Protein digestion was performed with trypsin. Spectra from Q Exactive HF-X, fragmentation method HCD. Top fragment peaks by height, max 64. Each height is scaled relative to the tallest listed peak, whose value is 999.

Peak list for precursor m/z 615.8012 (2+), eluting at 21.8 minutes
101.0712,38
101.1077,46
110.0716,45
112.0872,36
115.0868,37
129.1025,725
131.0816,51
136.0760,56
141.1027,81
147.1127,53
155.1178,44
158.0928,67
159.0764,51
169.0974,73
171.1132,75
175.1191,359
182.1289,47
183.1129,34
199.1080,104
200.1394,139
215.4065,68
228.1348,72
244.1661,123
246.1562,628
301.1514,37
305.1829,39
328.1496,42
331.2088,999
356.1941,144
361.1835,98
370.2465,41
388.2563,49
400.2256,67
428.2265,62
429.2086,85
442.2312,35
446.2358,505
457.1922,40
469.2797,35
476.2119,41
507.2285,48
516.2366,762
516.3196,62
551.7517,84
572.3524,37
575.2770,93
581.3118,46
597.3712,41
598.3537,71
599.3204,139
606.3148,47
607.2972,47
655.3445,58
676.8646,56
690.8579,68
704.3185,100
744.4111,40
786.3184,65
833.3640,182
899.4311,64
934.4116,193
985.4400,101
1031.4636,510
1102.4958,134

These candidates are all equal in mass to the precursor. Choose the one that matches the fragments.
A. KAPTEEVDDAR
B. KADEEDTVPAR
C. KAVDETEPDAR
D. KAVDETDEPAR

Pick A, KAPTEEVDDAR.

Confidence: 99%
Assigned peaks: 175.1191 (y1) | 246.1562 (y2) | 361.1835 (y3) | 476.2119 (y4) | 575.2770 (y5) | 704.3185 (y6) | 833.3640 (y7) | 934.4116 (y8) | 1031.4636 (y9) | 516.2366 (y9²⁺) | 1102.4958 (y10) | 551.7517 (y10²⁺) | 200.1394 (b2) | 985.4400 (b9) | 158.0928 (y1-NH3) | 507.2285 (y9-H2O²⁺) | 182.1289 (b2-H2O) | 183.1129 (b2-NH3) | 101.1077 (a1) | 141.1027 (int. AP-CO) | 169.0974 (int. AP) | 171.1132 (int. PT-CO) | 199.1080 (int. PT) | 328.1496 (int. PTE) | 457.1922 (int. PTEE) | 112.0872 (immonium R-NH3)